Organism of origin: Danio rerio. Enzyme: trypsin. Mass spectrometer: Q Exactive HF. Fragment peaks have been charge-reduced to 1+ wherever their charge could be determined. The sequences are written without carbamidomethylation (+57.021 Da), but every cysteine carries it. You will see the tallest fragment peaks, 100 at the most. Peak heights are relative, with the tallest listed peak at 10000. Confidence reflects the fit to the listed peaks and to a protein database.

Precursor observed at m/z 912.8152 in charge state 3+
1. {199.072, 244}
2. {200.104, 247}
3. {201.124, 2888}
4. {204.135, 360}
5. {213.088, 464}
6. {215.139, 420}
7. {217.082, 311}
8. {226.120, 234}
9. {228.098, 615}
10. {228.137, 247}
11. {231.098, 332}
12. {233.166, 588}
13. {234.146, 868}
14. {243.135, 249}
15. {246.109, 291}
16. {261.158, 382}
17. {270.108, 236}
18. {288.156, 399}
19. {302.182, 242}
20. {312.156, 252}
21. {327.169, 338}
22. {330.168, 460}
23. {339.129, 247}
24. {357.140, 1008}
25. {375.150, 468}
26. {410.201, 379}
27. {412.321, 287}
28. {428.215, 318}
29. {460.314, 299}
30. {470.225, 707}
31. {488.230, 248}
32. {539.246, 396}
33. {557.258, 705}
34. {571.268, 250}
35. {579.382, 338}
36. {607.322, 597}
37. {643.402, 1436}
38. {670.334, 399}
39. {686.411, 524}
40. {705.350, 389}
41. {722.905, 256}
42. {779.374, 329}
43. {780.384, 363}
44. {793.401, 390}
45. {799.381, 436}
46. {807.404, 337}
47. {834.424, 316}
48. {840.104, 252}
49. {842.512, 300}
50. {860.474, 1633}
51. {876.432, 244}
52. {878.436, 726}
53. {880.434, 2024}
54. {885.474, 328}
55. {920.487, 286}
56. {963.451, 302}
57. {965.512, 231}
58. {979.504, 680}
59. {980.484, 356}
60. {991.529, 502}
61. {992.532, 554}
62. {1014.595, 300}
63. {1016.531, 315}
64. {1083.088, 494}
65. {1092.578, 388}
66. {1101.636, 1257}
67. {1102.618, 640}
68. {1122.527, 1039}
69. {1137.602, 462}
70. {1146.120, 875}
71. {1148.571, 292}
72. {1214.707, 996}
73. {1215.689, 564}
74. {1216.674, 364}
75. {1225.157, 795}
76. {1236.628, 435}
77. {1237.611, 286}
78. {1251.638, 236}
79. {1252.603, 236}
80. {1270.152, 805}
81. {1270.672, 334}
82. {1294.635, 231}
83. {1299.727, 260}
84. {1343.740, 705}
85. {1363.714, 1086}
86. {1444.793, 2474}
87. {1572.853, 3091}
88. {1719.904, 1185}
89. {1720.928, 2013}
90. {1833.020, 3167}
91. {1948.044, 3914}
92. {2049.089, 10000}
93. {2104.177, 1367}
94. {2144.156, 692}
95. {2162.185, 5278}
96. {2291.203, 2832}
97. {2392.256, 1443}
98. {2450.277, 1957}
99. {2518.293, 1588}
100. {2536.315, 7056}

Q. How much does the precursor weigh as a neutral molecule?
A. Mass (neutral) 2735.424 Da, computed as (m/z − 1.00728) × 3.

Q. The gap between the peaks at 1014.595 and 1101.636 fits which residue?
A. The gap is 87.041, which matches serine (S), residue mass 87.032.

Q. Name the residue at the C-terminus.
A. Lysine, symbol K.

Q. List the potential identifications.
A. SISGTELTDLFQTELSTARPELLSK [secure]

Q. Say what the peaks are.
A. 199.072 is int TD-H2O, 201.124 is b2, 213.088 is int TE-H2O, 215.139 is int LT, 217.082 is int TD, 228.098 is int SGT-H2O, 231.098 is int TE, 233.166 is int LF-CO, 234.146 is y2, 243.135 is int EL, 246.109 is int SGT, 261.158 is int LF, 288.156 is b3, 312.156 is int LTD-H2O, 327.169 is b4-H2O, 330.168 is int LTD, 375.150 is int SGTE, 428.215 is b5-H2O, 460.314 is y4, 557.258 is b6-H2O, 670.334 is b7-H2O, 686.411 is y6, 722.905 is y13(2+), 842.512 is y7, 860.474 is y15(2+), 965.512 is y17-H2O(2+), 1014.595 is y9, 1016.531 is y18-NH3(2+), 1101.636 is y10, 1137.602 is y20-NH3(2+), 1146.120 is y20(2+), 1214.707 is y11, 1225.157 is y22(2+), 1343.740 is y12, 1444.793 is y13, 1572.853 is y14, 1719.904 is y15, 1833.020 is y16, 1948.044 is y17, 2049.089 is y18, 2144.156 is y19-H2O, 2162.185 is y19, 2291.203 is y20, 2392.256 is y21, 2518.293 is y23-H2O, 2536.315 is y23